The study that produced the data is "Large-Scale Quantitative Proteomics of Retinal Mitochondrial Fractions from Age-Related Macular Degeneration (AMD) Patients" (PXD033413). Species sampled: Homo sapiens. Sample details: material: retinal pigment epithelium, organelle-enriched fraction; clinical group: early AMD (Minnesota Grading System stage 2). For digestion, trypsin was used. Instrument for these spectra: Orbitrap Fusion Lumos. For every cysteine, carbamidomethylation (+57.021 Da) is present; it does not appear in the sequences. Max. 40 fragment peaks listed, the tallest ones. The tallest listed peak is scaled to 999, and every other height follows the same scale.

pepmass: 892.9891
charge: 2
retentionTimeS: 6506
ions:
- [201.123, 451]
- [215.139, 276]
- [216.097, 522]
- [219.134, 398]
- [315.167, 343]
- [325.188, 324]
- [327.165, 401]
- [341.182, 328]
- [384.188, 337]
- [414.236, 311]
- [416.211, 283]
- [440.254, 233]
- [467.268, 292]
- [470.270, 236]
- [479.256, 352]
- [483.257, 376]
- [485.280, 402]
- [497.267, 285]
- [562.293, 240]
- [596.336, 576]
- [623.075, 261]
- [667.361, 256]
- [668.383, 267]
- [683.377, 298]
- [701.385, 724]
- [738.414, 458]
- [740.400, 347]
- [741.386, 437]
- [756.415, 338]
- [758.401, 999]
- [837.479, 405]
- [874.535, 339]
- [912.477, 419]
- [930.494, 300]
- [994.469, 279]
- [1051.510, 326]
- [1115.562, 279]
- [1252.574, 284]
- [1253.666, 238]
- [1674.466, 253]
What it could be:
#1 LSGTVGVAAVTAGPGLTNTV (highly likely, 90%)
Formula: C77H133N21O27; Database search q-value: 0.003; Protein match: 2-hydroxyacyl-CoA lyase 2 (ILVBL, A1L0T0); Protein positions: 111-130; Taxon: Homo sapiens; Termini: one end was not made by the enzyme; Residues whose order the peaks leave open: L1-S2, G3-A9, T11-A12, P14-N18, T19-V20
Peak identities: b2 at 201.123; internal-LT at 215.139; internal-TN at 216.097; y2 at 219.134; y3-H2O at 315.167; internal-GPGL at 325.188; internal-TAGP at 327.165; b4-H2O at 341.182; y4-H2O at 416.211; b5-H2O at 440.254; internal-PGLTN at 483.257; b6-H2O at 497.267; b7-H2O at 596.336; y7-H2O at 683.377; y7 at 701.385; b9-H2O at 738.414; y8-H2O at 740.400; y8-NH3 at 741.386; b9 at 756.415; y8 at 758.401; b10-H2O at 837.479; y10-H2O at 912.477; y10 at 930.494; y14-NH3 at 1253.666